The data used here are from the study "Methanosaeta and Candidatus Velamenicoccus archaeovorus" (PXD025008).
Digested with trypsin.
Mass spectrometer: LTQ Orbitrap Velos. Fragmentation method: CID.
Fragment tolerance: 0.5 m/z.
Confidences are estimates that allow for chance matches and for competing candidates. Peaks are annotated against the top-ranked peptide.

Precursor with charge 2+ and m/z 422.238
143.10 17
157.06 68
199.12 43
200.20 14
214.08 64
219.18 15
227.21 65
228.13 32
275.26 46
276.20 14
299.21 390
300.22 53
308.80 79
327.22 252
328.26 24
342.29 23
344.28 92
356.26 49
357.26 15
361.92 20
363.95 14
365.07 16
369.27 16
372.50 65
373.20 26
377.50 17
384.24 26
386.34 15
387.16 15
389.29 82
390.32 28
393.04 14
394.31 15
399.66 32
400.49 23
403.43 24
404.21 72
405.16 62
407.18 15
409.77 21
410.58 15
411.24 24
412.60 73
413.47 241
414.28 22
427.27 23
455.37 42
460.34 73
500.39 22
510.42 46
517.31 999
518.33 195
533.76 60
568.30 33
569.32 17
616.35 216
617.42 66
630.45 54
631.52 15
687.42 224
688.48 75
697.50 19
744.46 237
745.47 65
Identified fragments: b2 at 157.06; b3 at 214.08; y2 at 275.26; a4 at 299.21; b4 at 327.22; y7^2+ at 344.28; a5 at 356.26; b5 at 384.24; y3 at 389.29; y3 13C at 390.32; parent-18^2+ at 413.47; a6 at 427.27; b6 at 455.37; y4 at 460.34; y5 at 517.31; y5 13C at 518.33; y6 at 630.45; y6 13C at 631.52; y7 at 687.42; y7 13C at 688.48; y8 at 744.46; y8 13C at 745.47
Potential peptides: {"VGGIGANQK": "99%"}
Chemical formula: C35H62N12O12
Intensity explained: 69%
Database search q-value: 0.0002
Order not fixed by the main ion series: Q8-K9